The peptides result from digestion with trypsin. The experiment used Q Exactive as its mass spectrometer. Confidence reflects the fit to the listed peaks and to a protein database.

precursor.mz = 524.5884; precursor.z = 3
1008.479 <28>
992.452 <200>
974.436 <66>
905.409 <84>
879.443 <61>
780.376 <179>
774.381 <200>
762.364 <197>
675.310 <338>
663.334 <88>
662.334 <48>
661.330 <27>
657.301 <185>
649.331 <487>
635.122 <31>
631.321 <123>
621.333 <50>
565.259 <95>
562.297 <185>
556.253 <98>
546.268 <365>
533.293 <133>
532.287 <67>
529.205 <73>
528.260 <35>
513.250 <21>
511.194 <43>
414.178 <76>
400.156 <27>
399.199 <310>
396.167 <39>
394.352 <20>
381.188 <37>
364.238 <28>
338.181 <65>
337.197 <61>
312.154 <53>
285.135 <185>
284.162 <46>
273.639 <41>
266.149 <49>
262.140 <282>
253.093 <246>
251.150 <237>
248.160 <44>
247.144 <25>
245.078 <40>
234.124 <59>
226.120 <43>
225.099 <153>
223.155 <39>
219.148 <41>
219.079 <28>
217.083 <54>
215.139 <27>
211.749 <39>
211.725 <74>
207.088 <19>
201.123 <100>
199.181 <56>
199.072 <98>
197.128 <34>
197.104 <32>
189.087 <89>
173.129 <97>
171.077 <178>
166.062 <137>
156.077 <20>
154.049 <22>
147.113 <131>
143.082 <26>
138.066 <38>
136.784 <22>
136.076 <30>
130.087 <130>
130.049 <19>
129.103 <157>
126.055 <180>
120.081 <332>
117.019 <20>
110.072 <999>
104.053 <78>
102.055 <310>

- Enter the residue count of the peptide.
  Its length is 13 residues.

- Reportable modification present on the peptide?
  None.

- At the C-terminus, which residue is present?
  Lysine, i.e. K.

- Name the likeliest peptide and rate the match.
  1. ESIIHSMVEFHDK - 0.99

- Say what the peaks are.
  147.113 y1
262.140 y2
399.199 y3
546.268 y4
273.639 y4++
675.310 y5
774.381 y6
992.452 y8
565.259 y9++
217.083 b2
129.103 y1-H2O
130.087 y1-NH3
381.188 y3-H2O
528.260 y4-H2O
657.301 y5-H2O
974.436 y8-H2O
556.253 y9-H2O++
199.072 b2-H2O
312.154 b3-H2O
562.297 b5-H2O
649.331 b6-H2O
780.376 b7-H2O
879.443 b8-H2O
1008.479 b9-H2O
102.055 a1
189.087 a2
173.129 int(SI-CO)
197.104 int(HS-CO)
201.123 int(SI)
207.088 int(HS-H2O)
219.079 int(SM)
223.155 int(IH-CO)
225.099 int(HS)
251.150 int(IH)
253.093 int(HD)
285.135 int(FH)
338.181 int(IHS)
364.238 int(IIH)
396.167 int(EFH-H2O)
414.178 int(EFH)
513.250 int(VEFH)
529.205 int(EFHD)
104.053 immonium M
110.072 immonium H
120.081 immonium F